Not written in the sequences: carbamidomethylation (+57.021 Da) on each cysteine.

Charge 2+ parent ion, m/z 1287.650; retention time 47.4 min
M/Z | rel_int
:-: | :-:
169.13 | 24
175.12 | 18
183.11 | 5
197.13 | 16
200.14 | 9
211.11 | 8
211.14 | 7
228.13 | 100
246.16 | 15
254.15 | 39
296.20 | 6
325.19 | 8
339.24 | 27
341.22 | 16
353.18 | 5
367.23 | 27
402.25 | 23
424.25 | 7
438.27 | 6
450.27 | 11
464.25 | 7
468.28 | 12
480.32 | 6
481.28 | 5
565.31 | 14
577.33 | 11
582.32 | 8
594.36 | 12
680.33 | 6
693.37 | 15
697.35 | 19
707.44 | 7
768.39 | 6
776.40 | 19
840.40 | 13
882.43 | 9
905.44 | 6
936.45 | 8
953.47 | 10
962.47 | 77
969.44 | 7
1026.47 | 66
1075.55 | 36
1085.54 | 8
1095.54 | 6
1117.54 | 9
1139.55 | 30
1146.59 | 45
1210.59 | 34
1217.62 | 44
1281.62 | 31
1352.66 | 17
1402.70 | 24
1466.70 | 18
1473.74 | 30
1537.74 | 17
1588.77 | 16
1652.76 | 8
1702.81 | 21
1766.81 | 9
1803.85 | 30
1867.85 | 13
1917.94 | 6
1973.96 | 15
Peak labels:
169.13	internal-PV-CO
175.12	y1
197.13	internal-PV
200.14	a2
211.11	b2-NH3
211.14	internal-IP
228.13	b2
246.16	y2
254.15	internal-PVG
325.19	internal-NIP
341.22	b3
367.23	internal-IPVG
402.25	y4
424.25	internal-NIPV
438.27	b4
468.28	internal-PVGLT
565.31	y5
577.33	b6-NH3
582.32	internal-PVGLTN
594.36	b6
693.37	y6
707.44	b7
776.40	y7-CH4SO
840.40	y7
905.44	y8-CH4SO
962.47	y9-CH4SO
969.44	y8
1026.47	y9
1075.55	y10-CH4SO
1085.54	y22-CH4SO^2
1117.54	y22^2
1139.55	y10
1146.59	y11-CH4SO
1210.59	y11
1217.62	y12-CH4SO
1281.62	y12
1352.66	y13
1402.70	y14-CH4SO
1466.70	y14
1473.74	y15-CH4SO
1537.74	y15
1588.77	y16-CH4SO
1652.76	y16
1702.81	y17-CH4SO
1766.81	y17
1803.85	y18-CH4SO
1867.85	y18
1973.96	y20-CH4SO
Match: LNIPVGLTNDANAAAIGEM[Oxidation]QYGVAR, probability 99%
Elemental formula: C110H180N32O37S
Calculated mass: 2573.2908 Da
Backbone bonds with an ion: 21 of 24
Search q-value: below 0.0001
Protein: Glucokinase (CTM62_00210, A0A2D3L8G6)
Stretches of unproven order: L1-N2, V5-G6, G22-V23

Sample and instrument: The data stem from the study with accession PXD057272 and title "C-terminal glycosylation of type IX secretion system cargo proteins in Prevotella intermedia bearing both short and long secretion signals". Material from Prevotella intermedia ATCC 25611 = DSM 20706 was analysed. Experimental condition: strain: ATCC 25611; medium: brain-heart infusion and tryptic soy broth with hemin, vitamin K and cysteine; time: 24 h growth. Protein digestion was performed with trypsin. Instrument used: Orbitrap Fusion Lumos.